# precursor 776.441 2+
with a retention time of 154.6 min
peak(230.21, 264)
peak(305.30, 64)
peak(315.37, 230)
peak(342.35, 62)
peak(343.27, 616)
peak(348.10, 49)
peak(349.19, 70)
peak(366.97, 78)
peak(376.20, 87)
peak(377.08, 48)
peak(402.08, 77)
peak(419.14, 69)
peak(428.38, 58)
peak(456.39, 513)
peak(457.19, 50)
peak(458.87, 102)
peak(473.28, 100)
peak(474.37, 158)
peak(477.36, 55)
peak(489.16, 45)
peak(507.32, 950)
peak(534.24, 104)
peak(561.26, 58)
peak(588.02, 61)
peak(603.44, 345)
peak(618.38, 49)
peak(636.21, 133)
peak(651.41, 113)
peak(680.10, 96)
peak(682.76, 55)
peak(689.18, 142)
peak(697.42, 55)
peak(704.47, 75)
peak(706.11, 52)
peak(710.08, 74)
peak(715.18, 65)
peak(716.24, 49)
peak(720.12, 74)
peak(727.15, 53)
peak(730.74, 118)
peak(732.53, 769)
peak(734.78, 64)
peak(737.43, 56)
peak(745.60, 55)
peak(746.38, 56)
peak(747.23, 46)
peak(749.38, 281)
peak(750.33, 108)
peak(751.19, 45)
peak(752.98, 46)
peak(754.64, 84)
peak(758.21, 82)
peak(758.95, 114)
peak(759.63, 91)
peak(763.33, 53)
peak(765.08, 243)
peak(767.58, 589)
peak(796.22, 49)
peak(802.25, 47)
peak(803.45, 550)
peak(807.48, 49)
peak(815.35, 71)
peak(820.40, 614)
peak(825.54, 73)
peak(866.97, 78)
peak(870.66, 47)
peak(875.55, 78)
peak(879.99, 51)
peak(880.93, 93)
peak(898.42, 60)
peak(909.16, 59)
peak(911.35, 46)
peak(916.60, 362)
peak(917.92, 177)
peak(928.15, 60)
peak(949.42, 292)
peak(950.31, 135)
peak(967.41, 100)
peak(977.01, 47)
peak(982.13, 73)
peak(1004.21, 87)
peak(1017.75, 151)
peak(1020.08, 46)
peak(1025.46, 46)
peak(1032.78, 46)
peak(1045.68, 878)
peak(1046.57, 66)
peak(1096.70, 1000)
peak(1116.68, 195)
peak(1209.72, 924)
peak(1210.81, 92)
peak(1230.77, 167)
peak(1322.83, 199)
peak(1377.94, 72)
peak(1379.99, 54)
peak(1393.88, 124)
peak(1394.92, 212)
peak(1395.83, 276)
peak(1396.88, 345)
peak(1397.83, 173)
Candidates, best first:
  (+229.16)-LLFEALEANFR: very strong
Mods: a TMT 6/10/11-plex tag on the N-terminus | Chemical formula: C70[13C]4H115N16[15N]O19 | Bonds covered: 10 of 10 | Source protein: Ubiquitin carboxyl-terminal hydrolase 7 (PAPYR_10420, A0ABQ8UAX6) | Protein's organism: Paratrimastix pyriformis | Precursor neutral mass: 1550.867 Da
What each peak is:
315.37	a1+
343.27	b1+
419.14	y3-NH3+
428.38	a2+
456.39	b2+
457.19	b2+ M+1
507.32	y4+
603.44	b3+
618.38	y5-H2O+
636.21	y5+
704.47	a4+
732.53	b4+
749.38	y6+
750.33	y6+ M+1
767.58	p-H2O++
803.45	b5+
820.40	y7+
916.60	b6+
949.42	y8+
950.31	y8+ M+1
1045.68	b7+
1046.57	b7+ M+1
1096.70	y9+
1116.68	b8+
1209.72	y10+
1210.81	y10+ M+1
1230.77	b9+
1377.94	b10+

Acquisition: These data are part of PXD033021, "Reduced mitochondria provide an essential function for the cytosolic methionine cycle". Biological source: Paratrimastix pyriformis. The sample: material: cells; tmt channels: differential centrifugation subcellular fractions (LOPIT). The enzyme used for digestion was trypsin. Fragmentation was carried out by CID, with Orbitrap Fusion as the instrument. Fragments were measured at unit resolution, so match them within 0.5 m/z.